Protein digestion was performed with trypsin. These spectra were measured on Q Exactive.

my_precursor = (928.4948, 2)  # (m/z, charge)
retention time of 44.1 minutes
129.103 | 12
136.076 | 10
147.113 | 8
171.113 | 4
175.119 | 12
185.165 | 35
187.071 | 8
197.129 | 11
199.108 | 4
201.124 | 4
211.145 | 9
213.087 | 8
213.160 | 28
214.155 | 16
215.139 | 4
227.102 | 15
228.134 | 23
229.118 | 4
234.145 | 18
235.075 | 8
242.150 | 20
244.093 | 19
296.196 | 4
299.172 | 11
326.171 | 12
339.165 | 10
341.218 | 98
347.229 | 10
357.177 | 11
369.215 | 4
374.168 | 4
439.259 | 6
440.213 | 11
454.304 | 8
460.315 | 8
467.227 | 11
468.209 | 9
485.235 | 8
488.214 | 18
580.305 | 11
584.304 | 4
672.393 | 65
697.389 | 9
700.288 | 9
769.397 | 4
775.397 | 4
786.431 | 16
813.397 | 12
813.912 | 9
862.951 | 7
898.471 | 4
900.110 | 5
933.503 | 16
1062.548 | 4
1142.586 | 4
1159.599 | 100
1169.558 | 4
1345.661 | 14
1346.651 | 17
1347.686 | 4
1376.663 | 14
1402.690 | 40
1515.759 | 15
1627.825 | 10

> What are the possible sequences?
#1 IVQLGGEPEFNPDLLSK	confident, 99%

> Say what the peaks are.
1159.599	y10
341.218	b3
672.393	y6
1402.690	y13
185.165	a2
213.160	b2
228.134	int(VQ)
242.150	int(QL)
244.093	int(GGE)
488.214	int(PEFN)
234.145	y2
786.431	y7
214.155	int(QL-CO)
933.503	y8
1515.759	y14
227.102	int(EP)
1345.661	y12
129.103	y1-H2O
326.171	int(PDL)
580.305	y10++
440.213	int(NPDL)
357.177	int(LGGE)
299.172	int(QLG)
347.229	y3
697.389	b7
460.315	y4
213.087	int(PD)
147.113	y1
187.071	int(GE)
454.304	b4
862.951	y16-H2O++
201.124	int(LS)
374.168	int(PEF)
171.113	int(LG)
1062.548	y9
229.118	int(DL)
199.108	int(EP-CO)

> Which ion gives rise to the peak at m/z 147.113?
m/z: 147.113 | Ion: y1 | Description: the last residue (K), charge 1+

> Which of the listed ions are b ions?
b2, b3, b4 and b7.

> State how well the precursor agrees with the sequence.
The theoretical value, m/z 928.4936, yields a relative error of +1.2 ppm.

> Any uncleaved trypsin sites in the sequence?
No site was missed.